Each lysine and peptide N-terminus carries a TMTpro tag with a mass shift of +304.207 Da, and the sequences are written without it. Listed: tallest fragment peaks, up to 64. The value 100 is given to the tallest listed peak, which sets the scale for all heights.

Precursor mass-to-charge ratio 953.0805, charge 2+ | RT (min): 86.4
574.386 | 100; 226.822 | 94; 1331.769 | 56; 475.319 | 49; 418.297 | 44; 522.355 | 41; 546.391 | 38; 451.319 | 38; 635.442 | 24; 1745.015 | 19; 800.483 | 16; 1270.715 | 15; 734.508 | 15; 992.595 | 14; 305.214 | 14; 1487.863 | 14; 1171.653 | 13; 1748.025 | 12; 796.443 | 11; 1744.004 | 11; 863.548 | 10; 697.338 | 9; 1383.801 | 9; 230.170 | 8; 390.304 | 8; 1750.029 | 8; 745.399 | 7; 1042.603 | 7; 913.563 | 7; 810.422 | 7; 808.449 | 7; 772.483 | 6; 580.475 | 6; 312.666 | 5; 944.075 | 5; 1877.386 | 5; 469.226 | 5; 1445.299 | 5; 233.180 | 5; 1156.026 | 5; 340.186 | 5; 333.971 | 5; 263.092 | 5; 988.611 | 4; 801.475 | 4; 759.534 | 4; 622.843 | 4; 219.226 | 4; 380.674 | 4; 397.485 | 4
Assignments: 451.319 y1 +K, 522.355 y2 +A, 635.442 y3 +I, 734.508 y4 +V, 863.548 y5 +E, 992.595 y6 +E, 1331.769 y9 +PEI, 1487.863 y11 +GV, 418.297 b1 +I, 475.319 b2 +G, 574.386 b3 +V, 800.483 b5 +PE, 913.563 b6 +I, 1042.603 b7 +E, 1171.653 b8 +E, 1270.715 b9 +V, 1383.801 b10 +I, 390.304 a1, 546.391 a3, 772.483 a5, 944.075 prec-18^2, 340.186 int(PEI), 469.226 int(PEIE), 697.338 int(PEIEEV), 305.214 tag ion
Proposed peptides: {"IGVPEIEEVIAK": "99%"}
PTMs: only the fixed ones
Chemical formula: C75[13C]14H151N15[15N]4O25
Calculated monoisotopic mass: 1904.1480 Da
Mass error: -0.8 ppm
Intensity explained: 69%
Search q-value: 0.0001
Protein match: ATP-dependent Clp protease subunit (clpA, Q6MNG8)
Residues: 434-445
Taxon: Bdellovibrio bacteriovorus

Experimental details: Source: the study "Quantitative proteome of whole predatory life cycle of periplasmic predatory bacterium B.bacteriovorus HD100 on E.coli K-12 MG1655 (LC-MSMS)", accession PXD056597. Species sampled: Bdellovibrio bacteriovorus HD100. Sample details: strain: HD100 and K-12 MG1655; material: cell pellet; genotype: wild type; medium: Ca/HEPES buffer. The digest was prepared with trypsin. Spectrometer: Orbitrap Fusion Lumos.